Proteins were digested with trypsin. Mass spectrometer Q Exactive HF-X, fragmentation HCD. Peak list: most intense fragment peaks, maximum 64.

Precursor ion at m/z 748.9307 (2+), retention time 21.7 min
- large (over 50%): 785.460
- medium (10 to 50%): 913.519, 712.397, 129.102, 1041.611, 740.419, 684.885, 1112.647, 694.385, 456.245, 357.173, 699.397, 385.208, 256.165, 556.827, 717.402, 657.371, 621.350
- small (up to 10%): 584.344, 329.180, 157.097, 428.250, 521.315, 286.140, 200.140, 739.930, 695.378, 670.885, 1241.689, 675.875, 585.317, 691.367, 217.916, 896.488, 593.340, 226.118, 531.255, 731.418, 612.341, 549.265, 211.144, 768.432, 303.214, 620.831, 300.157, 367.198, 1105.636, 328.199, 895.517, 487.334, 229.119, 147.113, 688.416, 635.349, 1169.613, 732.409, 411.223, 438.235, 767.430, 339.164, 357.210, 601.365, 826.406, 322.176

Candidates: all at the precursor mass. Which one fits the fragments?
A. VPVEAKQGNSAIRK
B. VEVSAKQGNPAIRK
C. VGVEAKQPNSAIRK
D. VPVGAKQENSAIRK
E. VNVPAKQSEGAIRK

Candidate C, VGVEAKQPNSAIRK. Ion matches (b and y): 6 for A, 6 for B, 21 for C, 6 for D and 5 for E.

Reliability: high
Matched peaks: 129.10 = a2, 147.11 = y1, 157.10 = b2, 200.14 = internal AK, 226.12 = internal QP, 229.12 = internal VE, 256.17 = b3, 286.14 = internal GVE, 300.16 = internal VEA, 303.21 = y2, 328.20 = internal AKQ, 329.18 = internal EAK, 357.17 = internal GVEA, 357.21 = a4, 367.20 = b4-H2O, 385.21 = b4, 428.25 = a5, 438.24 = b5-H2O, 456.25 = b5, 487.33 = y4, 521.32 = y9²⁺, 556.83 = y10²⁺, 584.34 = b6, 612.34 = y11-H2O²⁺, 621.35 = y11²⁺, 670.89 = y12²⁺, 675.88 = b13²⁺, 688.42 = y6, 694.39 = b7-H2O, 695.38 = b7-NH3, 699.40 = y13²⁺, 712.40 = b7, 739.93 = parent-H2O²⁺, 740.42 = parent-NH3²⁺, 768.43 = y7-NH3, 785.46 = y7, 895.52 = y8-H2O, 896.49 = y8-NH3, 913.52 = y8, 1041.61 = y9, 1112.65 = y10, 1241.69 = y11